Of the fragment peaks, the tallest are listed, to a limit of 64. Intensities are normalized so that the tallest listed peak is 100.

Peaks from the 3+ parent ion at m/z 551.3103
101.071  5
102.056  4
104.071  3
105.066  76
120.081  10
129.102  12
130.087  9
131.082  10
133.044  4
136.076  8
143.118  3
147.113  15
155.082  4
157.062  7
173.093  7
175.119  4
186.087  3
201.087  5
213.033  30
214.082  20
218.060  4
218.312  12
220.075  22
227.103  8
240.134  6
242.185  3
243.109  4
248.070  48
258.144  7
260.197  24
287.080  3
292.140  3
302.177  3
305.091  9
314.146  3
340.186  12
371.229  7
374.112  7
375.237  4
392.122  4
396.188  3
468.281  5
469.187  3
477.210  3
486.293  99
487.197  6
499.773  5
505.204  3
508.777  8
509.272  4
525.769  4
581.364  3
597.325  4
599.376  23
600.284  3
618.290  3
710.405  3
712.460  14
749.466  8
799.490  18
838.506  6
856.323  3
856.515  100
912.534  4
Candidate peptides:
- EALGGQALYPH[+57.0215]VLVK, 35%
- anything else, 65%
Fragment annotation:
101.071  5 = Imm-Q
102.056  4 = a1
104.071  3 = n/a
105.066  76 = n/a
120.081  10 = n/a
129.102  12 = y1-H2O
130.087  9 = y1-NH3
131.082  10 = n/a
133.044  4 = n/a
136.076  8 = Imm-Y
143.118  3 = n/a
147.113  15 = y1
155.082  4 = n/a
157.062  7 = n/a
173.093  7 = a2
175.119  4 = n/a
186.087  3 = n/a
201.087  5 = b2
213.033  30 = n/a
214.082  20 = n/a
218.060  4 = n/a
218.312  12 = n/a
220.075  22 = n/a
227.103  8 = n/a
240.134  6 = n/a
242.185  3 = n/a
243.109  4 = n/a
248.070  48 = n/a
258.144  7 = n/a
260.197  24 = n/a
287.080  3 = n/a
292.140  3 = n/a
302.177  3 = n/a
305.091  9 = n/a
314.146  3 = n/a
340.186  12 = n/a
371.229  7 = n/a
374.112  7 = n/a
375.237  4 = y6 2+
392.122  4 = n/a
396.188  3 = n/a
468.281  5 = n/a
469.187  3 = n/a
477.210  3 = n/a
486.293  99 = n/a
487.197  6 = n/a
499.773  5 = n/a
505.204  3 = n/a
508.777  8 = n/a
509.272  4 = n/a
525.769  4 = n/a
581.364  3 = n/a
597.325  4 = n/a
599.376  23 = n/a
600.284  3 = n/a
618.290  3 = n/a
710.405  3 = n/a
712.460  14 = n/a
749.466  8 = y6
799.490  18 = n/a
838.506  6 = n/a
856.323  3 = n/a
856.515  100 = n/a
912.534  4 = y7

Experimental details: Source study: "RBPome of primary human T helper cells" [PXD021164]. The sample originates from Homo sapiens. The study maps RNA-binding proteins (the RBPome) of primary T helper cells by UV crosslinking followed by oligo-dT RNA interactome capture and orthogonal organic phase separation. This human RNA interactome capture subset compares UV-crosslinked with non-crosslinked CD4+ T cell blasts cultured under TH0 conditions from separate donors, plus one induced regulatory T cell sample. Experimental condition: material: CD4+ T helper cells (TH0 culture); treatment: UV crosslinking; extract: oligo-dT RNA interactome capture eluate, RNase treated. Digestion protease: trypsin. Spectra were recorded on Q Exactive HF using HCD fragmentation.